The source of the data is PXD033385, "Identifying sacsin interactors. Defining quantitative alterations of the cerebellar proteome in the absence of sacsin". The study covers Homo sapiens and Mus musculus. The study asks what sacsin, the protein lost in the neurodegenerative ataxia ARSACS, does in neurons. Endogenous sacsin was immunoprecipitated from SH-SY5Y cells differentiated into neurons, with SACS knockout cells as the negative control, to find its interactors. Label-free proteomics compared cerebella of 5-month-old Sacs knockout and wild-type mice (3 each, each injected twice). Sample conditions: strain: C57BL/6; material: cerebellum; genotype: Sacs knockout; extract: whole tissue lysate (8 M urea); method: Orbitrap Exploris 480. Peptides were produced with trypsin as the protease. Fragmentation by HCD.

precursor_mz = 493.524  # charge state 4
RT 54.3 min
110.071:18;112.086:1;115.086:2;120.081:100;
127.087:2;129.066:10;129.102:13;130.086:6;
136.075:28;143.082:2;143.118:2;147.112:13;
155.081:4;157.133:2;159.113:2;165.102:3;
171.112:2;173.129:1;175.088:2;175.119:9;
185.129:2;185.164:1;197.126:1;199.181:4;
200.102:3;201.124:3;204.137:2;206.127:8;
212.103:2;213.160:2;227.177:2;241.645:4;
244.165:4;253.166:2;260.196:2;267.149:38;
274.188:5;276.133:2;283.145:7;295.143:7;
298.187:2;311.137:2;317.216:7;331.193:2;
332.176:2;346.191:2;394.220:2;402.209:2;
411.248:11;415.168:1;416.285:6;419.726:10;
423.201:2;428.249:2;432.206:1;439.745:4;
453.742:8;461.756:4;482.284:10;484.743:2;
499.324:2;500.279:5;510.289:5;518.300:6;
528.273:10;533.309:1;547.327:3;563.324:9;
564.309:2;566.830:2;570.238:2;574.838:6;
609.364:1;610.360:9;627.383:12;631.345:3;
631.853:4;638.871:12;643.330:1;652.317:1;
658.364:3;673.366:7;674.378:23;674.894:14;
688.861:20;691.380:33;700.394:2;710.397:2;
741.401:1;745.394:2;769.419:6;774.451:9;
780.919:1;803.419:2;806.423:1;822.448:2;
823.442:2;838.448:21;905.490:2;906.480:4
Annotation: y1 +R = 175.119 | y2 +V = 274.188 | y3 +H = 411.248 | y3 2+ = 206.127 | y4 +A = 482.284 | y4 2+ = 241.645 | y5 2+ +I = 298.187 | y6 +D = 710.397 | y9 2+ +LLE = 533.309 | b6 = 769.419 | b7 +H = 906.480 | b7 2+ = 453.742 | b8 2+ +L = 510.289 | b9 2+ +L = 566.830 | b10 2+ +E = 631.345 | b11 2+ +D = 688.861 | b12 2+ +I = 745.394 | b13 2+ +A = 780.919 | y3-NH3 = 394.220 | b2-NH3 = 253.166 | b2-NH3 2+ = 127.087 | imm. H = 110.071 | imm. R-NH3 = 112.086
Peptide: LRLEQEHLLEDIAHVR
Probability: 0.99
Other candidates: none close
Formula: C86H143N27O26 | Bond coverage: 10 of 15 | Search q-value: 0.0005 | Neutral mass: 1970.067 Da